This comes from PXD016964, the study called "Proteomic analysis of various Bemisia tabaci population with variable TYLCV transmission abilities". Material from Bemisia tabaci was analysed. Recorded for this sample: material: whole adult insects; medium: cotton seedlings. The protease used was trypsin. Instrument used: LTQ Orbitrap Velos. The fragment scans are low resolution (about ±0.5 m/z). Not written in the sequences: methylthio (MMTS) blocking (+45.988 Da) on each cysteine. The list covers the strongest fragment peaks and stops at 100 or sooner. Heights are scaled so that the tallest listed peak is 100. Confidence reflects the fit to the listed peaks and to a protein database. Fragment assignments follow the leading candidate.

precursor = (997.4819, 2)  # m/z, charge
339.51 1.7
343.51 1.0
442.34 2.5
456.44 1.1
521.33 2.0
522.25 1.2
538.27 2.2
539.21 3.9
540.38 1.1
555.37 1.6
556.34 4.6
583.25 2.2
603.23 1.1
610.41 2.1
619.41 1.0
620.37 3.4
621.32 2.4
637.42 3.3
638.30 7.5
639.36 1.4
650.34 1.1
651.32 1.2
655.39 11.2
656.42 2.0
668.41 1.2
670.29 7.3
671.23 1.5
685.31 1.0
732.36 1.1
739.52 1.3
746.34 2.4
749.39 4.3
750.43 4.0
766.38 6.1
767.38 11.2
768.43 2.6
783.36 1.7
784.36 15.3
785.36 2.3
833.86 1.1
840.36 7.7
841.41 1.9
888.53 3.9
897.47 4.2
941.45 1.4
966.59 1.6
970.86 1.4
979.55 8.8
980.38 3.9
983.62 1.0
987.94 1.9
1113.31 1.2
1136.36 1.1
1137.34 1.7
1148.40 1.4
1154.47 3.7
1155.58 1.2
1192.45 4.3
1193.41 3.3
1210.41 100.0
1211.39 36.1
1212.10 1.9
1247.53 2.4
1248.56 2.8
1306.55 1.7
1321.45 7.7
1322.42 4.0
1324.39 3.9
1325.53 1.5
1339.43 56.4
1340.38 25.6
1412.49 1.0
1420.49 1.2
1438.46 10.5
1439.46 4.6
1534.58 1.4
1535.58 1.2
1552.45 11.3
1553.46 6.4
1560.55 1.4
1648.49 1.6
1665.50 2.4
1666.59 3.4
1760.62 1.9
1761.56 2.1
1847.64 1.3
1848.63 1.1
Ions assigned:
- 583.25: y5
- 670.29: y6
- 840.36: y8
- 1210.41: y12
- 1339.43: y13
- 1438.46: y14
- 1552.45: y15
- 1665.50: y16
- 897.47: y17++
- 442.34: b4
- 556.34: b5
- 655.39: b6
- 784.36: b7
- 1154.47: b11
- 1324.39: b13
- 1192.45: y12-H2O
- 1321.45: y13-H2O
- 888.53: y17-H2O++
- 538.27: b5-H2O
- 539.21: b5-NH3
- 637.42: b6-H2O
- 638.30: b6-NH3
- 767.38: b7-NH3
- 979.55: b9-NH3
- 540.38: b5-NH3 13C
- 639.36: b6-NH3 13C
- 656.42: b6 13C
- 671.23: y6 13C
- 768.43: b7-NH3 13C
- 785.36: b7 13C
- 841.41: y8 13C
- 1155.58: b11 13C
- 1211.39: y12 13C
- 1325.53: b13 13C
- 1340.38: y13 13C
- 1439.46: y14 13C
- 1553.46: y15 13C
Best hit: VTQLNVEPDGTGLSCSLSK
Match probability: 0.99
Modified residues: only the fixed ones; Calculated mass: 1992.9496 Da; Matched intensity: 80%; Backbone bonds with an ion: 9 of 18; Source protein: Peroxiredoxin-5 (BEMITA_LOCUS13945, A0A9P0AQ96); Species: Bemisia tabaci; Precursor neutral mass: 1992.949 Da; Residues the ladder does not order: V1-T2, P8-T11, G12-L13, C15-K19